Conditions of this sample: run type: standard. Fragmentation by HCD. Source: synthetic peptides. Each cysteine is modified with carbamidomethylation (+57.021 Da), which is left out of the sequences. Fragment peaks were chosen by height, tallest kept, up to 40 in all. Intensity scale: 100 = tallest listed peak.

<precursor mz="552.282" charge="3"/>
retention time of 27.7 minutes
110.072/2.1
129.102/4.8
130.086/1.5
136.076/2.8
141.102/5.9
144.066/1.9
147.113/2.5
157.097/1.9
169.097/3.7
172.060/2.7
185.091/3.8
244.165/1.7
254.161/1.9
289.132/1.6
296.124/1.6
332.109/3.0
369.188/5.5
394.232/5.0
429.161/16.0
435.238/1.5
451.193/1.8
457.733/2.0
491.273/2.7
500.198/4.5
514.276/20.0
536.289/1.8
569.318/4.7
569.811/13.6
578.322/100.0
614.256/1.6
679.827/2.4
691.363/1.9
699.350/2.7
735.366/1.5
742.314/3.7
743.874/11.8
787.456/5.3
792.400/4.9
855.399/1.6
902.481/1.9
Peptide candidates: {"APSEDPRDWRANLK": "90%"}
Mods: none | Calculated monoisotopic mass: 1653.8223 Da | Share of listed intensity explained: 78% | Precursor neutral mass: 1653.824 Da | Stretches of unproven order: S3-D5, P6-R7, W9-L13
Annotated peaks: 578.32 (y9²⁺) | 429.16 (PSED internal) | 569.81 (y9-NH3²⁺) | 743.87 (y12²⁺) | 141.10 (a2) | 369.19 (DPR internal) | 787.46 (y6) | 394.23 (y6²⁺) | 792.40 (y13²⁺) | 129.10 (y1-H2O) | 569.32 (y9-H2O²⁺) | 500.20 (b5) | 185.09 (PS internal) | 169.10 (b2) | 332.11 (SED internal) | 147.11 (y1) | 902.48 (y7) | 254.16 (PR internal) | 157.10 (PS-CO internal) | 130.09 (y1-NH3) | 735.37 (y12-NH3²⁺)